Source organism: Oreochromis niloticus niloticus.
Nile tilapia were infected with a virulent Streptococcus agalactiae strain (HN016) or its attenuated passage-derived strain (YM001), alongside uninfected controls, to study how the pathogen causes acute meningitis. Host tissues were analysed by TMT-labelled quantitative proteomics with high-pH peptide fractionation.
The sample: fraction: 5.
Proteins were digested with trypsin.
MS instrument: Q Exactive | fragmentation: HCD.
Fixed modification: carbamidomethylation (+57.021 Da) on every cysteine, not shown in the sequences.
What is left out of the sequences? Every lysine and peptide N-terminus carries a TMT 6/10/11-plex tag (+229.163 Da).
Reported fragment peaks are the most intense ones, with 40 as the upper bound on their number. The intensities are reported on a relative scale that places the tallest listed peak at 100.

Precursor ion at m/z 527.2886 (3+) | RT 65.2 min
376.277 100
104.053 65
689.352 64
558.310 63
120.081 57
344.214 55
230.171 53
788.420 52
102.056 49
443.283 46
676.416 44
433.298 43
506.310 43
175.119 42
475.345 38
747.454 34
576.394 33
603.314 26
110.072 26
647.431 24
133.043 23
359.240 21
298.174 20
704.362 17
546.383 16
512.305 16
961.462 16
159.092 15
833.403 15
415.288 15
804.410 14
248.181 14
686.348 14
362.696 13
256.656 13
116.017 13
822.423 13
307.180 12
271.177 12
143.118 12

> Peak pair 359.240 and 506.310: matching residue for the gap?
A difference of 147.070 is observed; it matches phenylalanine (F), residue mass 147.068.

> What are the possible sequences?
NVCTEAGLFAIR
P(correct): 99%

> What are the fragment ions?
y1 = 175.119, y3 = 359.240, y4 = 506.310, y6 = 676.416, y7 = 747.454, b1 = 344.214, b2 = 443.283, b3 = 603.314, b4 = 704.362, b5 = 833.403, b7 = 961.462, y2-NH3 = 271.177, b4-H2O = 686.348, a2 = 415.288, imm E = 102.056, imm F = 120.081, imm C(cam) = 133.043, intact tag = 230.171

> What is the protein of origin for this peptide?
26S proteasome regulatory subunit 10B (PSMC6, A0A669CWI7), residues 391 to 402.